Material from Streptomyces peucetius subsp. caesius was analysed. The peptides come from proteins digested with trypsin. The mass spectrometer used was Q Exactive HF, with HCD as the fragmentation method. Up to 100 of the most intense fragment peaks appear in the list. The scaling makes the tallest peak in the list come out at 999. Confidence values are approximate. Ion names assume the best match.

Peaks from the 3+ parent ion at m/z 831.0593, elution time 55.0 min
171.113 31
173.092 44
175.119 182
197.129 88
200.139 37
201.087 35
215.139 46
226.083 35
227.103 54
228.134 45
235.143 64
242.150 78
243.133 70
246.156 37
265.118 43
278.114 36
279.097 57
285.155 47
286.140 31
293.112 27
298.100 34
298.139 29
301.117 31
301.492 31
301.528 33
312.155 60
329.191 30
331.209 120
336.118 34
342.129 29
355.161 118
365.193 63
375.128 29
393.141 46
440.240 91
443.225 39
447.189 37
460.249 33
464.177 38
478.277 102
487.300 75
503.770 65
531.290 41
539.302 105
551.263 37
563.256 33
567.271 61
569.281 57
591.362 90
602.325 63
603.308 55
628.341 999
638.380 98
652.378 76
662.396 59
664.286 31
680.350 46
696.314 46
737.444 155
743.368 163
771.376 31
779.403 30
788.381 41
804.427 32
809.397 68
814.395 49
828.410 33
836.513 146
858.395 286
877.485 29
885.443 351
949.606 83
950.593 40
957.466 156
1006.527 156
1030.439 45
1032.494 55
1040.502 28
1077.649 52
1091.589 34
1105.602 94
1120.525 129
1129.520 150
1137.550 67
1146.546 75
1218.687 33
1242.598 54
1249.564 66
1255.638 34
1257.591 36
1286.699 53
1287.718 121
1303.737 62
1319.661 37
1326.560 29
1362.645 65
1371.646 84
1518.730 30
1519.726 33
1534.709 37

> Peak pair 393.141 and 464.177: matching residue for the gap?
Observed 71.036, residue mass 71.037, matched to alanine (A).

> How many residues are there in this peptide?
23 residues.

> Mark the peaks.
628.341: y6
858.395: y8
175.119: y1
743.368: y7
957.466: y9
1129.520: b11
1120.525: y10
331.209: y3
355.161: PAEG internal
1371.646: b13
1249.564: y11
1362.645: y12
1242.598: b12
393.141: b4
1030.439: b10
531.290: y5
443.225: y4-17
464.177: b5
1534.709: b14
278.114: b3
336.118: GYD internal
460.249: y4
563.256: b6
828.410: y15^2
1519.726: y14 iso1
286.140: DAV internal
1518.730: y14
298.139: PAE internal
375.128: b4-18

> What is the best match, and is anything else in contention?
GGYDAVLC[Carbamidomethyl]HGVLEYVDDPAEGVR - 99%

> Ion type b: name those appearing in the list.
b3, b4, b5, b6, b10, b11, b12, b13 and b14.

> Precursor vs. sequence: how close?
Theory gives m/z 831.0568; the error is then +3.0 ppm.